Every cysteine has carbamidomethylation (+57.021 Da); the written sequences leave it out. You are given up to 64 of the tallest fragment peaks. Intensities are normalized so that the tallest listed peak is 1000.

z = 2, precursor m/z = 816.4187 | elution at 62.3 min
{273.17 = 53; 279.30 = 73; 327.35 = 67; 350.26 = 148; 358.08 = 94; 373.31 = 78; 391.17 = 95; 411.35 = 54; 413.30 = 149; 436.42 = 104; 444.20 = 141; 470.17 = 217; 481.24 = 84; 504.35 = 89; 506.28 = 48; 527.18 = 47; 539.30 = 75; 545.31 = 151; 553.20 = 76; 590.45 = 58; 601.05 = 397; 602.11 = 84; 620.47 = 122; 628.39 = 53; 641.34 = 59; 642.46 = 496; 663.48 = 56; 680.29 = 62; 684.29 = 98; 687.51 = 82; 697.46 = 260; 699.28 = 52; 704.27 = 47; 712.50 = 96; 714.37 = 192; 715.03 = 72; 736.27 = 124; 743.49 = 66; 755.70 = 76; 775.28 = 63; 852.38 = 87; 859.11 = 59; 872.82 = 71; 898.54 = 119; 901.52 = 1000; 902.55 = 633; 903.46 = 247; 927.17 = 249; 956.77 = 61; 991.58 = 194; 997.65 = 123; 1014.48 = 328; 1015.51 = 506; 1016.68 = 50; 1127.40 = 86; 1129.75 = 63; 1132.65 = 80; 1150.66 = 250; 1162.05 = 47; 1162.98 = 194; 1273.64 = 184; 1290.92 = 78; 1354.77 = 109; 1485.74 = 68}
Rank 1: unassigned
Observed mass: 1630.823 Da

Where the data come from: The specimen is from Sus scrofa domesticus. Experimental condition: strain: Pietrain; material: epididymal spermatozoa; health: mature fertile; fraction: gel band 20; extract: SDS extraction, SDS-PAGE in-gel tryptic digest. Proteins were cut into peptides with trypsin. Data were collected with CID fragmentation on LTQ Orbitrap Velos. Low-resolution MS/MS; allow 0.5 m/z on fragment masses.